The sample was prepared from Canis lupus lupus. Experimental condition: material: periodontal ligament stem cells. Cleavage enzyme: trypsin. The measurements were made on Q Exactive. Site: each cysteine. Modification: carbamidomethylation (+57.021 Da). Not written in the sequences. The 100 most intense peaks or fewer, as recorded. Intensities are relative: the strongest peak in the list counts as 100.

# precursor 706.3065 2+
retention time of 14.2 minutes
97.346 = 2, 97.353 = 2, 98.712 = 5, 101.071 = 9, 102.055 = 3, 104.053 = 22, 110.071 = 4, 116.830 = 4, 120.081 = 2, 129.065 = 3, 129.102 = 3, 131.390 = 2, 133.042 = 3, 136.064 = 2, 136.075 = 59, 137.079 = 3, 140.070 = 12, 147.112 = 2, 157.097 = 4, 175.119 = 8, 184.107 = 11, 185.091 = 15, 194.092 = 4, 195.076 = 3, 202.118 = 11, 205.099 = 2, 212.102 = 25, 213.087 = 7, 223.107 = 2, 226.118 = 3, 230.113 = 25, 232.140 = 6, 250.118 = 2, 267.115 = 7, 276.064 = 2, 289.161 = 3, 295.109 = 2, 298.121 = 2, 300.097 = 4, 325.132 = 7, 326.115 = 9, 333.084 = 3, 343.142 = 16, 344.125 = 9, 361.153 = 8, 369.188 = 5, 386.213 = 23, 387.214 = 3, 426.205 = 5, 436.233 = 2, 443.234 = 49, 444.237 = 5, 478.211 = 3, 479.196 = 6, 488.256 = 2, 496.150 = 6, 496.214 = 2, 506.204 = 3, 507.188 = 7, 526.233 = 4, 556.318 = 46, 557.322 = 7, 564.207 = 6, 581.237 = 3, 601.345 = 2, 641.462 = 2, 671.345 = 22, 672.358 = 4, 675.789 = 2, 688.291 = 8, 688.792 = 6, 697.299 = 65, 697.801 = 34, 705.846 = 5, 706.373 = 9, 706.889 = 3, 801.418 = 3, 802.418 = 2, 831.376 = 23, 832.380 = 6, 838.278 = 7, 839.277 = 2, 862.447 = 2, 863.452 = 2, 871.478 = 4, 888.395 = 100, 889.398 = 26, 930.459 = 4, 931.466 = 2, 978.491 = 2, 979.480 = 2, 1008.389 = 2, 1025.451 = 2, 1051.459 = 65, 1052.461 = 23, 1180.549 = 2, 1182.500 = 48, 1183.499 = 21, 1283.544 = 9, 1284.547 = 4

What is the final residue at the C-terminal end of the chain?
R = arginine.

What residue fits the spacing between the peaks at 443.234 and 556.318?
The difference is 113.084, which corresponds to leucine or isoleucine (L/I), residue mass 113.084.

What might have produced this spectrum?
QTMYGCDLGPGGR [secure]

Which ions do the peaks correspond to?
a1 101.071; Imm-M 104.053; Imm-C(cam) 133.042; Imm-Y 136.075; Imm-Y iso1 137.079; y1 175.119; a2 202.118; b2-H2O 212.102; b2-NH3 213.087; b2 230.113; y2 232.140; internal-MY-CO 267.115; internal-CD 276.064; y3 289.161; internal-MY 295.109; internal-GCD 333.084; b3-H2O 343.142; b3-NH3 344.125; b3 361.153; y4-NH3 369.188; y4 386.213; y4 iso1 387.214; y5-NH3 426.205; y5 443.234; y5 iso1 444.237; internal-YGCD 496.150; b4-H2O 506.204; b4-NH3 507.188; y10^2 526.233; y6 556.318; y6 iso1 557.322; b5-NH3 564.207; b5 581.237; y7 671.345; p-H2O^2 697.299; p-H2O^2 iso1 697.801; y8 831.376; y8 iso1 832.380; b7-H2O 838.278; b7-H2O iso1 839.277; y9 888.395; y9 iso1 889.398; b9-H2O 1008.389; y10 1051.459; y10 iso1 1052.461; y11 1182.500; y11 iso1 1183.499; y12 1283.544; y12 iso1 1284.547

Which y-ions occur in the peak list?
y1, y2, y3, y4, y5, y6, y7, y8, y9, y10, y11 and y12.

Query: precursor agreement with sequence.
The m/z calculates to 706.3083, so the error is -2.5 ppm.